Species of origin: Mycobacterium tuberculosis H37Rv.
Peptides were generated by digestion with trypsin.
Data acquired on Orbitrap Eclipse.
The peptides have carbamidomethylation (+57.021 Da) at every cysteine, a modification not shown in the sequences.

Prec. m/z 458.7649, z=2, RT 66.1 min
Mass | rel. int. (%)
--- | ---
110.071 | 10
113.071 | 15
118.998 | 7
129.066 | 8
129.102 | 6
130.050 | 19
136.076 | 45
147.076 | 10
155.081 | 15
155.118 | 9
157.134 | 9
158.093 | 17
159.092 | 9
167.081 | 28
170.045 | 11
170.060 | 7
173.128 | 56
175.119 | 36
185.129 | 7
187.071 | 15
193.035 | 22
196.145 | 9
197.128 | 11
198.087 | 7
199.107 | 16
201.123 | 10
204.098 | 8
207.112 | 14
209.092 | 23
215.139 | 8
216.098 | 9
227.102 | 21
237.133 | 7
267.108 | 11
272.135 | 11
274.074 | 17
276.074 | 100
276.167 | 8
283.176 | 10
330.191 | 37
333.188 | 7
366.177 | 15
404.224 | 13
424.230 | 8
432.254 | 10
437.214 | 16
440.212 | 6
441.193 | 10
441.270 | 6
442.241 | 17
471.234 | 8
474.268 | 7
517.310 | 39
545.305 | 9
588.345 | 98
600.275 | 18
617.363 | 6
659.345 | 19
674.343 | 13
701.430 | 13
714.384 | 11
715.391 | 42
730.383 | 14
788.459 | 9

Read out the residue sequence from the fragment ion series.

Converting the precursor at m/z 458.7649 (2+) to neutral mass gives 915.515 Da.

The y ladder begins at 19.018 (water plus a proton) and is read from the C-terminus:
y1 175.119: +156.101 = R
y2 276.167: +101.048 = T
y3 404.224: +128.057 = Q
y4 517.310: +113.086 = L/I
y5 588.345: +71.035 = A
y6 701.430: +113.085 = L/I
y7 788.459: +87.029 = S
Delta (MH+ - last y): 128.06 = a gap (could be Q, or A + G, in either order)

We read the b series from the N-terminus, starting from a proton (1.007):
b(n) 129.066: +128.059 = a gap (could be Q, or A + G, in either order)
b(n) 216.098: +87.032 = S

These steps get as far as <128.059>SLALQTR, leaving the gaps open. Leu and Ile weigh the same, so both are written L.

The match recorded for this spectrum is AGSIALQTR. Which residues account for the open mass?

128.059: AG, 128.059 by calculation
Calculated mass 915.514 Da; observed 915.515 Da.

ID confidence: very strong
Fragment matches: 129.066 = b2; 158.093 = y1-NH3; 175.119 = y1; 198.087 = b3-H2O; 216.098 = b3; 276.167 = y2; 404.224 = y3; 517.310 = y4; 588.345 = y5; 701.430 = y6; 788.459 = y7